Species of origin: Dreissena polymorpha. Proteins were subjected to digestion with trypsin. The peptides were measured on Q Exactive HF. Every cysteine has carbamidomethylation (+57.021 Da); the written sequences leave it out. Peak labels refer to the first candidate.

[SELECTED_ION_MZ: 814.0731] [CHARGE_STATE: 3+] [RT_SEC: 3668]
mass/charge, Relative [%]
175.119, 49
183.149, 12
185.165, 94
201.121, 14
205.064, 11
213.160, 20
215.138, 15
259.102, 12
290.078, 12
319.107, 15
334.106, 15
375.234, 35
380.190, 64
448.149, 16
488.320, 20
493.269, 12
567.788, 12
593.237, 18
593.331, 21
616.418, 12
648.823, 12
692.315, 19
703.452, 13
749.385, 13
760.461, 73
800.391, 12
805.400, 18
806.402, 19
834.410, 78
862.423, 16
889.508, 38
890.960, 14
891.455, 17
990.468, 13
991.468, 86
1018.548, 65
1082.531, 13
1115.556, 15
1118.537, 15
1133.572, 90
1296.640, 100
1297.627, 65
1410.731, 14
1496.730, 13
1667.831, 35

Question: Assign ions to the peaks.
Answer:
175.119,y1 +R
375.234,y3 +VT
488.320,y4 +I
616.418,y5 +K
703.452,y6 +S
760.461,y7 +G
889.508,y8 +E
1018.548,y9 +E
1133.572,y10 +D
1296.640,y11 +Y
648.823,y11^2
1496.730,y13 +SL
1667.831,y15 +GN
834.410,y15^2
890.960,y16^2 +I
213.160,b2 +VL
1115.556,y10-H2O
185.165,a2
201.121,internal-SL
205.064,internal-GM[Oxidation]
259.102,internal-GNS
319.107,internal-NGM[Oxidation]
334.106,internal-GM[Oxidation]E
448.149,internal-NGM[Oxidation]E
891.455,y16^2 13C

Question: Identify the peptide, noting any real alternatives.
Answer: VLNGM[Oxidation]EIGNSLYDEEGSKIVTR
Conf.: secure, 99%

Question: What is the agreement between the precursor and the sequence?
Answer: With a calculated m/z of 814.0723, the error comes to +0.9 ppm.

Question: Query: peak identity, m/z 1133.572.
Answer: The ion y10 accounts for m/z 1133.572: the last 10 residues (DEEGSKIVTR), charge 1+.